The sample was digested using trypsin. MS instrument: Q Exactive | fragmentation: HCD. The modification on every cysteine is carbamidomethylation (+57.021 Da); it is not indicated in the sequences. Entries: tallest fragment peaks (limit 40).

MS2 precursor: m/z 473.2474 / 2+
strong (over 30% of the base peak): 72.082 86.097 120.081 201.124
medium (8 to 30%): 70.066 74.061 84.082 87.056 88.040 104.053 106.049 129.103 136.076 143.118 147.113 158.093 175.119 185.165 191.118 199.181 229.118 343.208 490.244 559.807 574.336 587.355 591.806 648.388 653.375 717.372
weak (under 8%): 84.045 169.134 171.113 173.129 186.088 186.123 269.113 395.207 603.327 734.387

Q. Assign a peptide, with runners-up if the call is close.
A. DLNLM[Oxidation]APR 98%

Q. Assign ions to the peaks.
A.
P immonium	70.066
L/I immonium	86.097
N immonium	87.056
a1	88.040
M immonium	104.053
y1-NH3	158.093
y1	175.119
a2	201.124
b2	229.118
y3	343.208
y4	490.244
y5	603.327
y6-CH4SO	653.375
y6	717.372

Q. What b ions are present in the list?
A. b2.

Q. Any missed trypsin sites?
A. It has none.

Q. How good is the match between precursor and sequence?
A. The calculated m/z is 473.2448, so the error is +5.6 ppm.

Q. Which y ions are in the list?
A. y1, y3, y4, y5 and y6.